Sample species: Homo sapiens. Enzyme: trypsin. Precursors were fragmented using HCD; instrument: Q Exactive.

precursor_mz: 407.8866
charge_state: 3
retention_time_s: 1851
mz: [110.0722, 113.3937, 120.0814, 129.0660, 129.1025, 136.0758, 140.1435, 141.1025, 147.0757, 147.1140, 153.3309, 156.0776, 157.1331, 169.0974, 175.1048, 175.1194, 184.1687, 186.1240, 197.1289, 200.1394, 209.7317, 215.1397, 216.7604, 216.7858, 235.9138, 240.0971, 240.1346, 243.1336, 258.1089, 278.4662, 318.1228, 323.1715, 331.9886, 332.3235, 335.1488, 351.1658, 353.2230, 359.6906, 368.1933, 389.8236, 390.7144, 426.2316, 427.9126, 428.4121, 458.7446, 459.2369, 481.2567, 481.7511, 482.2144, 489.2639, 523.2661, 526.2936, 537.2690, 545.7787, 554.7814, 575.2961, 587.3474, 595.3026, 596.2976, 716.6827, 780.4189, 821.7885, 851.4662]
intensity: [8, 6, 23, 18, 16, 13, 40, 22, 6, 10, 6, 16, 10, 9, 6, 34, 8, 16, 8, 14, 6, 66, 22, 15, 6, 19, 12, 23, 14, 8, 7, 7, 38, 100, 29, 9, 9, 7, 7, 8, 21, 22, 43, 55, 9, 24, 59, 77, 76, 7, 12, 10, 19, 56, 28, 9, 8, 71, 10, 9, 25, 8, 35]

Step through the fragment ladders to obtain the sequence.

Neutral precursor mass: 1220.638 Da, from m/z 407.8866 at charge 3+.

The y series goes from the C-terminus, and its starting value is water plus a proton (19.018):
y1 175.1194: +156.1016 = R
y2 335.1488: +160.0294 = C(+57.02)
y3 482.2144: +147.0656 = F
y4 595.3026: +113.0882 = L/I
y5 780.4189: +185.1163 = K(+57.02)
y6 851.4662: +71.0473 = A
Difference between MH+ and the last y ion: 370.18 = residues left unassigned

That gives [370.18 Da]AK(cam)LFC(cam)R; these steps do not settle the rest. L stands for leucine or isoleucine, which have the same mass.

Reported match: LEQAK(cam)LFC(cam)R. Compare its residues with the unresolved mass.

LEQ weighs 370.185, for the gap of 370.18.
Peptide mass: 1220.634 Da (calculated).

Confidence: 0.90
Matched peaks: 175.1194 -> y1, 335.1488 -> y2, 482.2144 -> y3, 595.3026 -> y4, 780.4189 -> y5, 390.7144 -> y5²⁺, 851.4662 -> y6, 426.2316 -> y6²⁺, 554.7814 -> y8²⁺, 243.1336 -> b2, 318.1228 -> y2-NH3, 481.7511 -> y7-NH3²⁺, 545.7787 -> y8-H2O²⁺, 215.1397 -> a2, 240.0971 -> EQ-H2O internal, 258.1089 -> EQ internal, 120.0814 -> immonium F